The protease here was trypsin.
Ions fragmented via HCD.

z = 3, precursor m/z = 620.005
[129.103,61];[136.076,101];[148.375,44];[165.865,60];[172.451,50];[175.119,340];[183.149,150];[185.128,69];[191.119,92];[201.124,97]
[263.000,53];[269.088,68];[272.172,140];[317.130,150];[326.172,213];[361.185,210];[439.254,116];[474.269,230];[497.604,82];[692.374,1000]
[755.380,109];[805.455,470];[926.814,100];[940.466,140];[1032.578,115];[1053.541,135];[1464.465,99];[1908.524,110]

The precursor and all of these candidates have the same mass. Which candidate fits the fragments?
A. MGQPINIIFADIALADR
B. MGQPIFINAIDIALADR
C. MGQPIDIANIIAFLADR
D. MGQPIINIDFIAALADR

C: MGQPIDIANIIAFLADR. A count of matched b and y ions gives 4 for A, 4 for B, 10 for C and 4 for D.

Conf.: 99%
Annotated peaks: 692.374 y6; 805.455 y7; 175.119 y1; 474.269 y4; 326.172 internal-PID; 361.185 y3; 317.130 b3; 940.466 b9; 1053.541 b10; 439.254 internal-PIDI; 1032.578 y9; 755.380 b7; 185.128 internal-IA